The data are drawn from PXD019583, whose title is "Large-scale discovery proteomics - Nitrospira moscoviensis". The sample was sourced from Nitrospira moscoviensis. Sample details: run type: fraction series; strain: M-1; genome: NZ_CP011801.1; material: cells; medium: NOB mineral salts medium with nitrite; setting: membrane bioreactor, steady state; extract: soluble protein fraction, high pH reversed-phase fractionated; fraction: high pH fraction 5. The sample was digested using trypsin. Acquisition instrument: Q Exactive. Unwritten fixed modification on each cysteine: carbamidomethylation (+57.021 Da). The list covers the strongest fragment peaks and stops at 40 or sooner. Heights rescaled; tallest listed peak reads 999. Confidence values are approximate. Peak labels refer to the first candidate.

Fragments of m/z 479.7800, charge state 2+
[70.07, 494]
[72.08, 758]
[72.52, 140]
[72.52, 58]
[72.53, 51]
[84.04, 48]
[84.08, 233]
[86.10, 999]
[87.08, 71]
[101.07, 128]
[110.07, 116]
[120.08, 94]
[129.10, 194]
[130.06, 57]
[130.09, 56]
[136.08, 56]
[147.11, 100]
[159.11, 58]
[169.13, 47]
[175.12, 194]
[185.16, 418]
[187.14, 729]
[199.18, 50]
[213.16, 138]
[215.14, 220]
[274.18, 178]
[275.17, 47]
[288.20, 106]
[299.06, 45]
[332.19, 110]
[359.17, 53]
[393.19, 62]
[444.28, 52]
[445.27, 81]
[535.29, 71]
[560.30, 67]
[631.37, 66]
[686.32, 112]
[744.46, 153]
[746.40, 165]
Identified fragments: 147.11 (y1); 275.17 (y3); 332.19 (y4); 445.27 (y5); 560.30 (y6); 746.40 (y8); 213.16 (b2); 129.10 (y1-H2O); 130.09 (y1-NH3); 185.16 (a2); 72.08 (immonium V); 84.08 (immonium K-NH3); 86.10 (immonium L/I)
Peptide: VLSVDLGAGK - secure
PTMs: none
Molecular formula: C42H75N11O14
Calculated mass: 957.5495 Da
Taxon: Nitrospira moscoviensis
Precursor neutral mass: 957.545 Da
Residues whose order the peaks leave open: V1-L2, S3-V4, A8-G9